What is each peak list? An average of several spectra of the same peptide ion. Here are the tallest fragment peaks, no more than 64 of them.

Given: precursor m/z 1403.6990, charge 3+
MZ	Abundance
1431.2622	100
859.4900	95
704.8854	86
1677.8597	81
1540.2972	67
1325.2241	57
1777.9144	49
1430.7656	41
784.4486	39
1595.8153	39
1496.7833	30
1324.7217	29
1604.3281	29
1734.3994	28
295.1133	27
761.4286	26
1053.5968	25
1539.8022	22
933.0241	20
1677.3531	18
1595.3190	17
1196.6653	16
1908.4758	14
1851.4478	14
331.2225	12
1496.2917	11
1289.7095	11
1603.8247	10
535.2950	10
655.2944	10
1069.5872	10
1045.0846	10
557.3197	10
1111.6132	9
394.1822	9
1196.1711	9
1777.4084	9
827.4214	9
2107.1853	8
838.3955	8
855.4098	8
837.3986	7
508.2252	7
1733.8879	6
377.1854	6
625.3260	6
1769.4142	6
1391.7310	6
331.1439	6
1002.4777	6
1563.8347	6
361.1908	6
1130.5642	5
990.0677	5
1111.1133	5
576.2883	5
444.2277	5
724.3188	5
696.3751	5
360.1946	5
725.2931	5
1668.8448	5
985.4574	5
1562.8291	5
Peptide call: MYVNFSLFQSMPDAWGIDQ[+0.9840]LFPVLPLEGLDQVPERR
Confidence: 65%
Competing matches: MYVNFSLFQ[+0.9840]SMPDAWGIDQLFPVLPLEGLDQVPERR (confidence 30%)
Protein: Biosynthetic arginine decarboxylase (speA, P21170)
Fragment annotation for the leading candidate: 295.1133 b2, 331.2225 y2, 361.1908 internal-VNF, 377.1854 internal-YVN, 394.1822 b3, 508.2252 b4, 535.2950 y9^2+, 557.3197 y4, 625.3260 internal-PLEGLD, 655.2944 b5, 696.3751 y12-17^2+, 704.8854 y12^2+, 724.3188 b6-18, 725.2931 b6-17, 761.4286 y13^2+, 784.4486 y6, 827.4214 a7, 837.3986 b7-18, 838.3955 b7-17, 855.4098 b7, 859.4900 y15^2+, 933.0241 y16^2+, 985.4574 b8-17, 1002.4777 b8, 1045.0846 y18-18^2+, 1069.5872 y9, 1111.6132 y19^2+, 1196.6653 y21^2+, 1289.7095 y22^2+, 1325.2241 y23^2+, 1391.7310 y12-17, 1431.2622 y25^2+, 1496.7833 y26^2+, 1540.2972 y27^2+, 1595.3190 y28-18^2+, 1595.8153 y28-17^2+, 1604.3281 y28^2+, 1668.8448 y29-18^2+, 1677.8597 y29^2+, 1734.3994 y30^2+, 1769.4142 y31-17^2+, 1777.9144 y31^2+, 1851.4478 y32^2+, 1908.4758 y33^2+, 2107.1853 y18

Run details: This one is from Escherichia coli. Acquired with HCD fragmentation.